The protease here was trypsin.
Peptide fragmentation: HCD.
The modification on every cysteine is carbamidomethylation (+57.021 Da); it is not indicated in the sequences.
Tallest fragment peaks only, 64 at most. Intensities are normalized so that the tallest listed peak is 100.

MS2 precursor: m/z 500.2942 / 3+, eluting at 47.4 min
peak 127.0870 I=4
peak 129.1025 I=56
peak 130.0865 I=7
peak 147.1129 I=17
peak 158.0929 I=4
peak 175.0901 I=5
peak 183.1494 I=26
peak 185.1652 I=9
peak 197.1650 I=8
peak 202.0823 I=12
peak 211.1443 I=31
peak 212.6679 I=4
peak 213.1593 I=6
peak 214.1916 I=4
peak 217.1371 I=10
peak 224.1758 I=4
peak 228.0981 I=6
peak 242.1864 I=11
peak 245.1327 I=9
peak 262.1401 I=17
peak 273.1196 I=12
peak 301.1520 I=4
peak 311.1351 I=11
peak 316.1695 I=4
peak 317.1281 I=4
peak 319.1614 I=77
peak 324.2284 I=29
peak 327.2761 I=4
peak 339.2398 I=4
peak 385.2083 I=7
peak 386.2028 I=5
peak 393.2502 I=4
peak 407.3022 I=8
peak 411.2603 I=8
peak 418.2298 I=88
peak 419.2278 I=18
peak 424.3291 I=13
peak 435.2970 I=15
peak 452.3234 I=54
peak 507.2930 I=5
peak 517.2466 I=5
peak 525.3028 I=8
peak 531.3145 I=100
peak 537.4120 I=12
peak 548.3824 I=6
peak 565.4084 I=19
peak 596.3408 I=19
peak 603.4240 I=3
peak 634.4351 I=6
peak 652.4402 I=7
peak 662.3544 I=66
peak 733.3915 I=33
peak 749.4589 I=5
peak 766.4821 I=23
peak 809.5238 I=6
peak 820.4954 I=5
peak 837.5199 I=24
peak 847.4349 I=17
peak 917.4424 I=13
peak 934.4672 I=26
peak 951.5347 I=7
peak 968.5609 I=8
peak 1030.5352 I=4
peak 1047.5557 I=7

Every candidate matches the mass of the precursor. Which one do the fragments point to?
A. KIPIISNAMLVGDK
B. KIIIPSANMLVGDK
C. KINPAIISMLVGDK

Candidate A. How many b and y ions does each candidate match? 18 for A, 13 for B and 9 for C.

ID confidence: 0.99
Marked peaks: {"129.1025": "y1-H2O", "130.0865": "y1-NH3", "147.1129": "y1", "183.1494": "internal-IP-CO", "185.1652": "internal-LV-CO", "202.0823": "internal-SN", "211.1443": "internal-IP", "213.1593": "internal-LV", "214.1916": "a2", "217.1371": "internal-ML-CO", "224.1758": "b2-H2O", "242.1864": "b2", "245.1327": "internal-ML", "262.1401": "y2", "273.1196": "internal-SNA", "301.1520": "y3-H2O", "316.1695": "internal-AML", "317.1281": "internal-NAM", "319.1614": "y3", "324.2284": "internal-IPI", "339.2398": "b3", "385.2083": "internal-LVGD", "386.2028": "internal-ISNA", "411.2603": "internal-PIIS", "418.2298": "y4", "424.3291": "a4", "435.2970": "b4-NH3", "452.3234": "b4", "525.3028": "internal-PIISN", "531.3145": "y5", "537.4120": "a5", "548.3824": "b5-NH3", "565.4084": "b5", "596.3408": "internal-PIISNA", "634.4351": "b6-H2O", "652.4402": "b6", "662.3544": "y6", "733.3915": "y7", "749.4589": "b7-NH3", "766.4821": "b7", "809.5238": "a8", "820.4954": "b8-NH3", "837.5199": "b8", "847.4349": "y8", "917.4424": "y9-NH3", "934.4672": "y9", "951.5347": "b9-NH3", "968.5609": "b9", "1047.5557": "y10"}